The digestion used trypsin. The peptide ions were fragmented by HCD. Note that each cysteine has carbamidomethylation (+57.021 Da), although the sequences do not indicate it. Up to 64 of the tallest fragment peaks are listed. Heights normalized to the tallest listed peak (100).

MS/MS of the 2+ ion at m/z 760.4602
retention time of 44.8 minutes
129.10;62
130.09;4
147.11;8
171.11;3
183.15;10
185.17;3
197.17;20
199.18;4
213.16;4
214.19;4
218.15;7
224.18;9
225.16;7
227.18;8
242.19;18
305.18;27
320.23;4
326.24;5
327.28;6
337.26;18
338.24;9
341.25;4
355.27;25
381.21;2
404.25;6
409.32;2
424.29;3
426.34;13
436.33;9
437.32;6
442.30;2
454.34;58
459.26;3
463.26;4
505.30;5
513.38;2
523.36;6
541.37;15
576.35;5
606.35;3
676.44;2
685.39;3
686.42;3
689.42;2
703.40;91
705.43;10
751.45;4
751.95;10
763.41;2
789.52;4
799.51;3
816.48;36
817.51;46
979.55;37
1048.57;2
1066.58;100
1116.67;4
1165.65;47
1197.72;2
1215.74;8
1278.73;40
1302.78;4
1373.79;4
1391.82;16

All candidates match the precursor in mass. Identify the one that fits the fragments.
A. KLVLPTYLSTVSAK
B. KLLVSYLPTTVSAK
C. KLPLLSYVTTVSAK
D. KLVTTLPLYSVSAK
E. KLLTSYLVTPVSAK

B

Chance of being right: 0.99
Fragment ions:
129.10  y1-H2O
130.09  y1-NH3
147.11  y1
185.17  internal-LV-CO
199.18  internal-LL-CO
213.16  internal-LV
214.19  a2
218.15  y2
224.18  b2-H2O
225.16  b2-NH3
227.18  internal-LL
242.19  b2
305.18  y3
326.24  internal-LLV
327.28  a3
337.26  b3-H2O
338.24  b3-NH3
355.27  b3
404.25  y4
426.34  a4
436.33  b4-H2O
437.32  b4-NH3
454.34  b4
463.26  internal-LVSY
505.30  y5
513.38  a5
523.36  b5-H2O
541.37  b5
606.35  y6
685.39  y7-H2O
686.42  b6-H2O
703.40  y7
751.45  precursor-H2O++
751.95  precursor-NH3++
799.51  b7-H2O
816.48  y8
979.55  y9
1048.57  y10-H2O
1066.58  y10
1116.67  b10
1165.65  y11
1197.72  b11-H2O
1215.74  b11
1278.73  y12
1302.78  b12
1391.82  y13